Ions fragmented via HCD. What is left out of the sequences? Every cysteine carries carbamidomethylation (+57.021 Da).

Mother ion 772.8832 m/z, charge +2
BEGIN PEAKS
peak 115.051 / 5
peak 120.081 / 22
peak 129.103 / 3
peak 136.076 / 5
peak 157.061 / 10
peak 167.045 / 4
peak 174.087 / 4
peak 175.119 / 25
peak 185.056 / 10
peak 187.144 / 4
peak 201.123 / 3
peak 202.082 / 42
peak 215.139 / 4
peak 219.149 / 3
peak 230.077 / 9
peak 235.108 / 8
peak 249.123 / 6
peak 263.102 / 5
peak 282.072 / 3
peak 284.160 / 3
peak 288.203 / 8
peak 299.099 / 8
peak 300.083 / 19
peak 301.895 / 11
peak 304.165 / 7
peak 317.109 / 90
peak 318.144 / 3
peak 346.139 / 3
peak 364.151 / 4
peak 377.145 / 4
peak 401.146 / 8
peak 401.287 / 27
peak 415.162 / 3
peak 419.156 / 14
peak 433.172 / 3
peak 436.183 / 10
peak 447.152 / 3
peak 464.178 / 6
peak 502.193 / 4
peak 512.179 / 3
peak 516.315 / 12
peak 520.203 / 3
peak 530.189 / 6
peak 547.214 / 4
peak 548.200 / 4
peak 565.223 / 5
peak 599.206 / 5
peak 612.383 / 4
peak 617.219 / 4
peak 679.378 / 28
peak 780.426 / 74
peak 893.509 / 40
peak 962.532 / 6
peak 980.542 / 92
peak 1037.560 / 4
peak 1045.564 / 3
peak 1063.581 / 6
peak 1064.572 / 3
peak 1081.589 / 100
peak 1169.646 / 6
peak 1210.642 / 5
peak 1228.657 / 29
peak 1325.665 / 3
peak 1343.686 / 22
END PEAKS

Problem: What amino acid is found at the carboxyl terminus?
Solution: R = arginine.

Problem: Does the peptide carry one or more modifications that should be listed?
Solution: No, none to report.

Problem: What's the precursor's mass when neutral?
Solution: 1543.752 Da, where the mass equals 2 times (m/z − 1.00728).

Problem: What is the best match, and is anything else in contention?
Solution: SNDFTSLTYDLIR
Posterior probability: 0.99

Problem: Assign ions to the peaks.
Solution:
ion	m/z
Imm-F	120.081
Imm-Y	136.076
a2	174.087
y1	175.119
b2-NH3	185.056
internal-LT-CO	187.144
internal-SL	201.123
b2	202.082
internal-LT	215.139
internal-ND	230.077
internal-DF-CO	235.108
internal-FT	249.123
internal-DF	263.102
y2	288.203
b3-H2O	299.099
b3-NH3	300.083
b3	317.109
internal-DFT-H2O	346.139
internal-DFT	364.151
internal-NDF	377.145
y3	401.287
a4	436.183
b4-NH3	447.152
b4	464.178
y4	516.315
b5-H2O	547.214
b5-NH3	548.200
b5	565.223
y5	679.378
y6	780.426
y7	893.509
y8-H2O	962.532
y8	980.542
y9-H2O	1063.581
y9-NH3	1064.572
y9	1081.589
y10-H2O	1210.642
y10	1228.657
y11-H2O	1325.665
y11	1343.686

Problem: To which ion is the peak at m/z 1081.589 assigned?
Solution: m/z 1081.589 = y9; the last 9 residues (TSLTYDLIR), charge 1+.

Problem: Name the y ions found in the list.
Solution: y1, y2, y3, y4, y5, y6, y7, y8, y9, y10 and y11.